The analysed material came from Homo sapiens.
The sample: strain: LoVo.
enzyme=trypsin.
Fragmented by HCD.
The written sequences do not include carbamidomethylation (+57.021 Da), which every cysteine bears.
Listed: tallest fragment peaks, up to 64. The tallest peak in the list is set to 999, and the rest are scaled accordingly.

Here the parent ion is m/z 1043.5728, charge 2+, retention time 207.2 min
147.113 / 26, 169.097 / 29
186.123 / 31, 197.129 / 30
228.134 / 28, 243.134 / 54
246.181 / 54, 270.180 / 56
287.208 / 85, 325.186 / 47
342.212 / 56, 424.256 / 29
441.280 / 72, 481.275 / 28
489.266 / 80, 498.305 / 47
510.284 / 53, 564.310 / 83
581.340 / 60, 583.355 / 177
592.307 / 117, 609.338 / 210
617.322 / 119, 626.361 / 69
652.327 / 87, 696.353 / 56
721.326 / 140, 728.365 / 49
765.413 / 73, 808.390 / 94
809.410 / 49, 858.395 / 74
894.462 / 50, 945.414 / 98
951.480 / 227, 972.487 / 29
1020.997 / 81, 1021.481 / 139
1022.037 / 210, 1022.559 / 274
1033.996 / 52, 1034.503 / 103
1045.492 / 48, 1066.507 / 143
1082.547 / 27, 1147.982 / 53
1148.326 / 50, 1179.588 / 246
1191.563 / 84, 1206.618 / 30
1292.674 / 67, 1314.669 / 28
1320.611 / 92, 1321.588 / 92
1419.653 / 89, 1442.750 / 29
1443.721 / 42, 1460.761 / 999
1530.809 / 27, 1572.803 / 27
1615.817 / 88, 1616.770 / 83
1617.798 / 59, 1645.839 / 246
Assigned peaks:
y(1) 147.113
internal PA 169.097
internal KG 186.123
internal EL 243.134
y(2) 246.181
b(4)-NH3 424.256
b(4) 441.280
b(5)-NH3 481.275
y(4) 489.266
b(5) 498.305
b(6)-NH3 609.338
b(6) 626.361
y(5) 652.327
y(6) 765.413
y(7) 894.462
y(8) 951.480
y(9) 1066.507
y(10) 1179.588
y(11) 1292.674
y(13)-H2O 1442.750
y(13)-NH3 1443.721
y(13) 1460.761
y(15) 1645.839
Candidate: (carb)-VGLKGQPAIIDGELYNEVK
ID confidence: 0.90
Alternative assignments: none found
Mods: carbamylation on the N-terminus
Elemental formula: C93H152N24O30
Theoretical neutral mass: 2085.1106 Da
Explained intensity: 48%
Bonds covered: 13 of 18
Source protein: Nuclear migration protein nudC (NUDC, Q9Y266)
Organism: Homo sapiens